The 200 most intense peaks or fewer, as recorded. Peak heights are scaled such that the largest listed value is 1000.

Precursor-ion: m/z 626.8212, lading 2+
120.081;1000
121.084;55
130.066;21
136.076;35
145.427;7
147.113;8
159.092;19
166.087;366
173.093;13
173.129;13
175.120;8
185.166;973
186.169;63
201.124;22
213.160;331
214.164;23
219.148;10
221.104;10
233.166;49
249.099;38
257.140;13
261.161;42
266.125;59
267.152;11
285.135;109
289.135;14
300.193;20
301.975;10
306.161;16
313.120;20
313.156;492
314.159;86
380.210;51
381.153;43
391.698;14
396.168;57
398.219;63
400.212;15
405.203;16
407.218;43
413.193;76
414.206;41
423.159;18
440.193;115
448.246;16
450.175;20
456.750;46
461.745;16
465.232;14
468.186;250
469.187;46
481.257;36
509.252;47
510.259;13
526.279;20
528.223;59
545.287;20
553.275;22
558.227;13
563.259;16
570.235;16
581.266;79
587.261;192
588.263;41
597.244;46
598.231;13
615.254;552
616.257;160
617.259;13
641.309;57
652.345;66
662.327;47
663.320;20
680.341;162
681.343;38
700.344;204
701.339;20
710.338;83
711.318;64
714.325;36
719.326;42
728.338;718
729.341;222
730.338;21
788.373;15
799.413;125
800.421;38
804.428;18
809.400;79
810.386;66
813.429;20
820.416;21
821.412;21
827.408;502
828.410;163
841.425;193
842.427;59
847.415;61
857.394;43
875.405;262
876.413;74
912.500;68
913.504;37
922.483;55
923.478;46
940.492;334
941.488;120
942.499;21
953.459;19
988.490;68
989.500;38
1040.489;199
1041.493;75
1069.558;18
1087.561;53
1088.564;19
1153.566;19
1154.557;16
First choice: VLSDQHFIFF
Probability correct: 0.99
Elemental formula: C62H85N13O15 | Calculated mass: 1251.6288 Da | Precursor mass error: -0.8 ppm | Intensity explained: 61% | Backbone bonds with an ion: 7 of 9 | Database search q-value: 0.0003 | Measured neutral mass: 1251.628 Da
Labelled peaks:
  120.08 imm. F
  121.08 imm. F isotope
  166.09 y1
  173.13 int. LS-CO
  185.17 a2
  186.17 a2 isotope
  201.12 int. LS
  213.16 b2
  214.16 b2 isotope
  233.17 int. FI-CO
  257.14 int. HF-CO
  261.16 int. FI
  266.13 int. QH
  285.14 int. HF
  300.19 b3
  313.16 y2
  314.16 y2 isotope
  381.15 int. DQH
  398.22 int. HFI
  405.20 b7-H2O++
  413.19 int. QHF
  414.21 b7++
  461.75 b8-H2O++
  468.19 int. SDQH
  469.19 int. SDQH isotope
  526.28 int. QHFI
  528.22 int. DQHF
  545.29 int. HFIF
  652.35 a6
  662.33 b6-H2O
  680.34 b6
  681.34 b6 isotope
  799.41 a7
  800.42 a7 isotope
  809.40 b7-H2O
  810.39 b7-NH3
  827.41 b7
  828.41 b7 isotope
  912.50 a8
  913.50 a8 isotope
  922.48 b8-H2O
  940.49 b8
  941.49 b8 isotope
  942.50 b8 2nd isotope
  953.46 y7
  1040.49 y8
  1041.49 y8 isotope
  1069.56 b9-H2O
  1087.56 b9
  1088.56 b9 isotope
  1153.57 y9

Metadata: The digesting enzyme was trypsin. Spectra from Q Exactive, fragmentation method HCD.